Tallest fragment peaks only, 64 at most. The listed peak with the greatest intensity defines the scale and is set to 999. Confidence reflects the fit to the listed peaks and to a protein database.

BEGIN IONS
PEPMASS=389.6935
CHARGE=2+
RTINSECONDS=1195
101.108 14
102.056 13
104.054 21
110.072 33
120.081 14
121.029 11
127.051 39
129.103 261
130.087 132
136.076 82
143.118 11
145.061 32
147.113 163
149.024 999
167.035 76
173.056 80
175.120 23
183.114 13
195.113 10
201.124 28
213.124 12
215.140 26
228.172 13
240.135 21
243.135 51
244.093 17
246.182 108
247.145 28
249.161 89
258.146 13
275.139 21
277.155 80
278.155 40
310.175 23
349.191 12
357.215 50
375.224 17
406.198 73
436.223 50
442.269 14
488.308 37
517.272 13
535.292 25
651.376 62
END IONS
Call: DGAVSAMK
Match probability: 0.99
Also possible: none found
Mods: none
Formula: C31H55N9O12S
Precursor mass error: +4.3 ppm
Intensity explained: 29%
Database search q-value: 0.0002
Protein: DNA-directed RNA polymerase subunit delta (HMPREF9195_01507, A0AA87NLR2)
Residues: 44-51
Stretches of unproven order: D1-G2
Peak annotations:
  147.113 y1
  278.155 y2
  349.191 y3
  436.223 y4
  535.292 y5
  173.056 b2
  244.093 b3
  129.103 y1-H2O
  130.087 y1-NH3
  145.061 a2
  101.108 imm. K
  104.054 imm. M

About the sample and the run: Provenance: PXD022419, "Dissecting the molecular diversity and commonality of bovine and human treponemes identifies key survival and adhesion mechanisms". Conditions of this sample: material: cell pellet. Cleavage enzyme: trypsin. The mass spectrometer used for acquisition was Q Exactive.